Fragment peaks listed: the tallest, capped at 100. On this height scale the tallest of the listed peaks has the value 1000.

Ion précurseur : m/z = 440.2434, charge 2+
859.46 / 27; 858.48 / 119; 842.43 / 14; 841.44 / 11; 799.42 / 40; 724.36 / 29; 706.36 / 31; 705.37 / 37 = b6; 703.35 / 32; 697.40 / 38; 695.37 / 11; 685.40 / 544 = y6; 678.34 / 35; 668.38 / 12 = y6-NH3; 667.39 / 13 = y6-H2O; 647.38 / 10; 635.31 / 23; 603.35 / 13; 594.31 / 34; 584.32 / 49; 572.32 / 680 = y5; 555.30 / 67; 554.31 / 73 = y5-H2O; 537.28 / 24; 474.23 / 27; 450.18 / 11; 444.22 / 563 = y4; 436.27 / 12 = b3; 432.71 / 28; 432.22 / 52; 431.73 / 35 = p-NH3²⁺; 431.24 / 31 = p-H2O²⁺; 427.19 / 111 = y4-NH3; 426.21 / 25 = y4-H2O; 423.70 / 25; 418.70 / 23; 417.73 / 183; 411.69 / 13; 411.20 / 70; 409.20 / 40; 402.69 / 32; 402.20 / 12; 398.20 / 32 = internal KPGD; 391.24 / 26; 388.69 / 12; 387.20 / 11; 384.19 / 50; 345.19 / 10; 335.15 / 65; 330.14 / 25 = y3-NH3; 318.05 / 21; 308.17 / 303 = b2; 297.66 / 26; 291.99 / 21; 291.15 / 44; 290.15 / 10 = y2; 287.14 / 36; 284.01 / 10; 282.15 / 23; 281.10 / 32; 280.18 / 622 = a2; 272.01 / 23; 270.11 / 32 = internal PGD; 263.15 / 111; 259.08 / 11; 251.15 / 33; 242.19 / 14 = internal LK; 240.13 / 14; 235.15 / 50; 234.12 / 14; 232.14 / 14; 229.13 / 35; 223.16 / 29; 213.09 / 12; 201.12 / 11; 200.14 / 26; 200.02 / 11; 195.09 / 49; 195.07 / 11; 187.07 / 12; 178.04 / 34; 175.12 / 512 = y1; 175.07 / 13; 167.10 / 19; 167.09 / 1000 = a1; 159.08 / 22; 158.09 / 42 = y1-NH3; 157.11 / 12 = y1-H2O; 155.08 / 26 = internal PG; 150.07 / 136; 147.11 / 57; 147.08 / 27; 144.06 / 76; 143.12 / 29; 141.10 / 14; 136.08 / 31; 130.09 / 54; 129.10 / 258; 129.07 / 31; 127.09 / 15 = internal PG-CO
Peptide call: H[+57.0215]LKPGDR
How sure: tentative, 45%
Other candidates: [+57.0215]-HLKPGDR [tentative, 45%]
The site of the modification is ambiguous.
Species: Homo sapiens; Neutral mass: 878.472 Da

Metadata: Organism(s): Homo sapiens. Sample details: material: lens fiber cells; extract: urea-insoluble fraction. Digestion was done with trypsin. Fragmentation by HCD; spectra measured on Q Exactive.